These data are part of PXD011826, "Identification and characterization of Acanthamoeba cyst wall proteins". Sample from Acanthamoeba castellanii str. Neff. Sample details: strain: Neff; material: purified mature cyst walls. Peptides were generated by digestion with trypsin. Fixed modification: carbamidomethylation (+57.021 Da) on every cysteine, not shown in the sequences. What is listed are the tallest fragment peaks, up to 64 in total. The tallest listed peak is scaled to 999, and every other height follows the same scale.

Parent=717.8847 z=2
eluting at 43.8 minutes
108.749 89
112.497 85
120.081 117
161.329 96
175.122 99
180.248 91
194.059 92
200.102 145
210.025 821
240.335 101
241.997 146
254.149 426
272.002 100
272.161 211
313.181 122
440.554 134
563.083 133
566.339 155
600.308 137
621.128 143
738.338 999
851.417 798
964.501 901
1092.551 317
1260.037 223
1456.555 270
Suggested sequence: GTLAQLIEEAFSR
Match confidence: firm
Modifications: none | Molecular formula: C63H103N17O21 | Matched intensity: 60% | Cleavages seen: 6 of 12 | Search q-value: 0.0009 | Neutral mass: 1433.755 Da
Peak labels: y1 (175.122) | y6 (738.338) | y7 (851.417) | y8 (964.501) | y9 (1092.551) | b3 (272.161) | b3-H2O (254.149) | b6-H2O (566.339) | int. AQ (200.102) | immonium F (120.081)